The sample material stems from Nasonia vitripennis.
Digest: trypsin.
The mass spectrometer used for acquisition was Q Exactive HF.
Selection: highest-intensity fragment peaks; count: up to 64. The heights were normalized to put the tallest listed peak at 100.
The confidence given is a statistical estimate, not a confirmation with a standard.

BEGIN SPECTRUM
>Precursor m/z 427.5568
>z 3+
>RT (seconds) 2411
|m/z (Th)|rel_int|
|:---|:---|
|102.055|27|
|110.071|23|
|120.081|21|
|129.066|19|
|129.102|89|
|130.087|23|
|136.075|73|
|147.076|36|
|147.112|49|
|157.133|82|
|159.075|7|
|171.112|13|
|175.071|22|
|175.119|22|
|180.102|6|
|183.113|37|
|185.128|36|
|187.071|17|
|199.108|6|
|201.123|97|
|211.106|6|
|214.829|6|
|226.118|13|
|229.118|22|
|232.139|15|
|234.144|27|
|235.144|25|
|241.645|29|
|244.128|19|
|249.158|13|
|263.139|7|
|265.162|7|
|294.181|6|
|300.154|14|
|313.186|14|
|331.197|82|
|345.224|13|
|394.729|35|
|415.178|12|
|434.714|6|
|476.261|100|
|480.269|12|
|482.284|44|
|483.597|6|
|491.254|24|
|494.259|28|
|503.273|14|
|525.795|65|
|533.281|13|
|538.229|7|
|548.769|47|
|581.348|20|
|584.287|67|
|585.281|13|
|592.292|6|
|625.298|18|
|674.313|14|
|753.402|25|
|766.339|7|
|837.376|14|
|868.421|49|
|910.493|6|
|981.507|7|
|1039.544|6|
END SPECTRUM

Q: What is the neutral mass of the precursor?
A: It is 1279.649 Da, since (m/z − 1.00728) × 3 gives that value.

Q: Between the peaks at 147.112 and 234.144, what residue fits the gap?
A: The match is serine (S): gap 87.032, residue mass 87.032.

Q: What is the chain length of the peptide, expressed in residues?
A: Its length is 11 residues.

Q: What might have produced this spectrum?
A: LADIDKMYPSK
Confidence in the match: confident

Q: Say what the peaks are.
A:
m/z 129.102: y1-18
m/z 130.087: y1-17
m/z 136.075: Imm-Y
m/z 147.112: y1
m/z 157.133: a2
m/z 185.128: b2
m/z 234.144: y2
m/z 300.154: b3
m/z 313.186: y3-18
m/z 331.197: y3
m/z 415.178: internal ADID
m/z 434.714: y7^2
m/z 491.254: y8^2
m/z 494.259: y4
m/z 538.229: internal DKMY
m/z 548.769: y9^2
m/z 584.287: y10^2
m/z 625.298: y5
m/z 868.421: y7
m/z 981.507: y8

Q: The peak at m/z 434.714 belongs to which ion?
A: The identity of the m/z 434.714 peak is y7^2: the last 7 residues (DKMYPSK), charge 2+.

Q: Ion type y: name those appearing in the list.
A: y1, y2, y3, y4, y5, y7, y8, y9 and y10.

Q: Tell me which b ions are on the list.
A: b2 and b3.